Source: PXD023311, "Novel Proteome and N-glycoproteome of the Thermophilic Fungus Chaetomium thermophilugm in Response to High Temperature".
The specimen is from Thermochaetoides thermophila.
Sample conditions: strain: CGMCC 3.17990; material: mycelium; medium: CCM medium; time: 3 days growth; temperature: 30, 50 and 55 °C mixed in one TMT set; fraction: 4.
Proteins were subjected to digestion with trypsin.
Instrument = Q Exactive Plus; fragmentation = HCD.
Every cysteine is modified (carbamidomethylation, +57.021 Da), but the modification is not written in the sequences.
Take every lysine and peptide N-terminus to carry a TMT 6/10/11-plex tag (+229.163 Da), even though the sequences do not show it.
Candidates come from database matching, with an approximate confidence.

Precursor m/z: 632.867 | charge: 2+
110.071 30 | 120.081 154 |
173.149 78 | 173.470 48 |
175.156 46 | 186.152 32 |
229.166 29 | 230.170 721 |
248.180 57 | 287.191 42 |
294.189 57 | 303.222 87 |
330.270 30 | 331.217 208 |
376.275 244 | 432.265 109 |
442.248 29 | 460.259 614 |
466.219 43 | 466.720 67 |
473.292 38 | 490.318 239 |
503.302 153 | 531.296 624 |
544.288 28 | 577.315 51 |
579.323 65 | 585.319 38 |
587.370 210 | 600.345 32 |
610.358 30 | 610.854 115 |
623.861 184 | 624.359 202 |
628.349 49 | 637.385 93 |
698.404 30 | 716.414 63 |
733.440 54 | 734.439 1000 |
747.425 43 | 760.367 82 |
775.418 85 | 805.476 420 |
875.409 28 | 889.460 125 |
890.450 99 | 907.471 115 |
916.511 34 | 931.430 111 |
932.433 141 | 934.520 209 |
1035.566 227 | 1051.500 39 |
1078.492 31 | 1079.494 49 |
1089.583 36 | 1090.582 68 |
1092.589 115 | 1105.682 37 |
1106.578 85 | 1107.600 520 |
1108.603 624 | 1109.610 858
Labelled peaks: {"y1": 376.275, "y2": 490.318, "y3": 637.385, "y4": 734.439, "y5": 805.476, "y6": 934.520, "b1": 331.217, "b2": 460.259, "b3": 531.296, "b4": 628.349, "b5": 775.418, "b6": 889.460, "y2-NH3": 473.292, "y6-H2O": 916.511, "b2-H2O": 442.248, "a1": 303.222, "a2": 432.265, "a3": 503.302, "a5": 747.425, "p-H2O^2": 623.861, "p-NH3^2": 624.359, "imm(F)": 120.081, "intact tag": 230.170}
Interpretation: TEAPFNK
Chance of being right: 99%
Mods: only the fixed ones
Formula: C52[13C]8H95N11[15N]2O16
Calculated mass: 1263.7229 Da
Matched intensity: 55%
Bonds covered: 6 of 6
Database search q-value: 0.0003
Order taken from the database: none
Apparently also in the isolation window: AENTDNGFVEPNK, 3+, precursor 631.66. Ions: b3 544.288, y3 587.370, y4 716.414, b5 760.367, b7 931.430, b8 1078.492